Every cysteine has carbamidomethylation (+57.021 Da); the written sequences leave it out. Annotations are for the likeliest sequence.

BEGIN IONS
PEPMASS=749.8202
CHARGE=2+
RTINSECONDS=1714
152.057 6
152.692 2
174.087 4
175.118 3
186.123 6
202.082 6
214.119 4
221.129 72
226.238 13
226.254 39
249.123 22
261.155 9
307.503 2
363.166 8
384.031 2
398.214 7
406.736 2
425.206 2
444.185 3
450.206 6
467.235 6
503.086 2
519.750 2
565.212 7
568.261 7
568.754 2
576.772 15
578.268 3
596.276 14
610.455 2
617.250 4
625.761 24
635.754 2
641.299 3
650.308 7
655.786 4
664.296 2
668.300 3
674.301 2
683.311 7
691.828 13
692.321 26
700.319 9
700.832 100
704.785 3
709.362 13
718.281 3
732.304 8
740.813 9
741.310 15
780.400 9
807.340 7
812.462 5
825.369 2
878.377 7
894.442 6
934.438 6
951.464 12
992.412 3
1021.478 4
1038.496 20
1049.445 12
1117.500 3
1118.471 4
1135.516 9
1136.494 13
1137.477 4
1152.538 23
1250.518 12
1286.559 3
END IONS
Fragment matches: {"int NS-CO": 174.087, "int NS": 202.082, "a2": 221.129, "b2": 249.123, "y2": 261.155, "b3": 363.166, "y3": 398.214, "y4-H3PO4": 467.235, "y10-H3PO4²⁺": 519.750, "y4": 565.212, "y11-H3PO4²⁺": 576.772, "y5-H3PO4": 596.276, "y11-NH3²⁺": 617.250, "y11²⁺": 625.761, "y12-H3PO4²⁺": 650.308, "precursor-H3PO4²⁺": 700.832, "y6-H3PO4": 709.362, "precursor-H2O²⁺": 740.813, "precursor-NH3²⁺": 741.310, "y7-H3PO4": 780.400, "y6": 807.340, "y7": 878.377, "y8-H3PO4": 894.442, "y9-H3PO4": 951.464, "y8": 992.412, "y10-H3PO4": 1038.496, "y9": 1049.445, "y10-H2O": 1118.471, "y11-H3PO4": 1152.538, "y11": 1250.518}
Top hit: TFNSGNALES(ph)HNK
Assignment confidence: 0.99
Close rivals: none in contention
PTMs: phosphorylation on S10 | Precursor error: +0.6 ppm | Backbone bonds with an ion: 9 of 12 | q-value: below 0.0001 | Measured neutral mass: 1497.626 Da

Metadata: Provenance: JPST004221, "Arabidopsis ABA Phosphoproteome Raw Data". Sample organism: Arabidopsis thaliana. Recorded for this sample: strain: Col-0; genotype: wild type; material: root; treatment: abscisic acid (ABA); dose: 50 µM; time: 0 min; extract: phosphopeptide enrichment (HAMMOC). The proteins had been digested by trypsin. Spectra were acquired by HCD fragmentation; the instrument was Q Exactive.